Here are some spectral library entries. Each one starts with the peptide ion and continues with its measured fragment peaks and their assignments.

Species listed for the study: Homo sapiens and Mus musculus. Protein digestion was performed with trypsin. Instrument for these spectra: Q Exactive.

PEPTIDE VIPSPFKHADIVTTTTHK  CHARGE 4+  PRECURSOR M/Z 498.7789
153.004 | 784; 157.097 | 577; 166.965 | 428;
175.119 | 128; 177.004 | 140; 178.053 | 696;
185.092 | 502; 185.164 | 999 <a2>; 195.014 | 839;
210.025 | 275; 213.159 | 217 <b2>; 284.172 | 106 <y2>;
306.700 | 239; 329.018 | 125; 385.217 | 111 <y3>;
440.717 | 100; 455.255 | 104; 491.049 | 245;
491.301 | 170; 506.323 | 210; 532.956 | 110;
533.297 | 118; 546.793 | 146 <b10^2>; 587.316 | 236 <y5>;
594.319 | 129; 612.315 | 131 <y11^2>; 612.824 | 148;
617.371 | 175; 617.710 | 276; 676.365 | 103 <y12^2>;
688.366 | 367 <y6>; 689.360 | 177; 787.428 | 182 <y7>;
789.418 | 108 <y14-18^2>; 798.430 | 474 <y14^2>; 809.436 | 162;
841.938 | 132 <y15^2>; 842.454 | 98; 1015.543 | 106 <y9>;
1086.574 | 221 <y10>
Conf.: near certain

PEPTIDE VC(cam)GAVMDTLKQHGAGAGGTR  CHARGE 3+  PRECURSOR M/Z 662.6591
143.118 | 129; 170.826 | 158; 176.019 | 352;
178.053 | 717; 194.031 | 406; 194.481 | 136;
210.025 | 665; 252.072 | 242; 256.004 | 265;
260.105 | 194 <b2>; 273.821 | 136; 283.139 | 175;
289.096 | 506 <internal C(cam)GA>; 296.925 | 168; 317.130 | 173 <b3>;
320.030 | 127; 388.166 | 210 <b4>; 520.271 | 193 <y11^2>;
556.925 | 146; 595.038 | 435; 627.338 | 260 <y13^2>;
628.241 | 176; 629.636 | 244 <y19^3>; 646.331 | 299 <y8>;
684.853 | 223 <y14^2>; 685.352 | 301 <y14^2+i>; 741.864 | 168 <y15-17^2>;
750.376 | 685 <y15^2>; 783.392 | 381 <y9>; 799.906 | 668 <y16^2>;
861.442 | 775; 862.460 | 298; 863.932 | 999 <y18^2>;
894.439 | 180; 911.445 | 199 <y10>; 944.473 | 189;
1000.094 | 169; 1039.539 | 279 <y11>; 1372.889 | 175;
1699.819 | 176
Conf.: near certain

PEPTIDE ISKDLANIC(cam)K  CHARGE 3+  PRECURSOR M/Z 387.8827
84.045 | 72; 84.081 | 558 <K-17 immonium>; 86.097 | 999 <L/I immonium>;
101.071 | 51; 102.055 | 40; 110.071 | 245;
112.087 | 43; 120.081 | 154; 129.055 | 44;
129.102 | 541 <y1-18>; 130.086 | 98 <y1-17>; 136.075 | 123;
143.118 | 116; 147.065 | 47; 147.113 | 129 <y1>;
157.133 | 58; 159.091 | 59; 173.128 | 101 <a2>;
175.119 | 163; 185.164 | 59; 201.123 | 54 <b2>;
216.133 | 76; 230.113 | 44; 259.160 | 58;
274.621 | 70; 296.160 | 59; 307.142 | 139 <y2>;
331.161 | 59 <internal SKD>; 355.069 | 237; 420.227 | 47 <y3>;
480.275 | 56; 485.250 | 73; 524.774 | 65 <y9^2>;
534.269 | 43 <y4>; 554.296 | 41; 561.299 | 78;
591.312 | 60; 600.271 | 61; 605.305 | 55 <y5>;
833.420 | 123 <y7>
Conf.: near certain

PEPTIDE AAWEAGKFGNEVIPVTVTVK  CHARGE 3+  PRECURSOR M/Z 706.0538
147.112 | 75 <y1>; 159.091 | 531 <W immonium>; 169.133 | 69 <internal PV-28>;
186.123 | 48 <internal GK>; 187.086 | 73; 197.128 | 49 <internal PV>;
199.180 | 66; 210.025 | 60; 258.123 | 50 <internal AW>;
260.196 | 65; 280.165 | 52 <internal PVT-18>; 298.175 | 65 <internal PVT>;
316.128 | 121 <internal WE>; 329.160 | 93 <b3>; 347.228 | 110 <y3>;
372.236 | 225 <y7^2>; 387.164 | 50 <internal AWE>; 446.295 | 47 <y4>;
458.202 | 94 <b4>; 472.277 | 53; 480.281 | 94;
498.291 | 60 <internal PVTVT>; 510.231 | 73; 547.342 | 133 <y5>;
579.350 | 77; 581.269 | 78 <b11^2>; 633.297 | 67;
646.413 | 56 <y6>; 704.334 | 96; 732.367 | 53;
743.465 | 999 <y7>; 794.959 | 50; 803.402 | 58;
829.973 | 86 <y16^2>; 856.549 | 211 <y8>; 884.389 | 47;
894.498 | 63 <y17^2>; 955.617 | 75 <y9>; 1161.531 | 149 <b11>;
1260.595 | 84 <b12>
Conf.: near certain

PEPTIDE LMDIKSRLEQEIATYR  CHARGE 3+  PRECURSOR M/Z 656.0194
136.076 | 113 <Y immonium>; 140.070 | 87; 169.133 | 492;
171.113 | 91; 175.119 | 83 <y1>; 178.053 | 200;
183.149 | 342; 201.123 | 119; 210.025 | 194;
211.144 | 110; 217.137 | 372 <a2>; 226.154 | 111;
245.130 | 108 <b2>; 360.157 | 228 <b3>; 432.257 | 79;
445.248 | 83; 464.034 | 114; 510.266 | 115 <y4>;
574.642 | 139 <y14^3>; 579.342 | 81; 618.323 | 206 <y15^3>;
623.350 | 98 <y5>; 628.357 | 285; 677.883 | 96;
683.354 | 329 <y11^2>; 747.409 | 562 <y12^2>; 762.943 | 91;
763.441 | 165; 803.948 | 369 <y13^2>; 825.412 | 78;
852.446 | 94 <y14-18^2>; 861.463 | 999 <y14^2>; 868.513 | 89;
901.511 | 83; 902.515 | 92; 926.977 | 216 <y15^2>;
927.484 | 289 <y15^2+i>; 1030.546 | 88; 1255.706 | 142;
1256.699 | 205
Conf.: near certain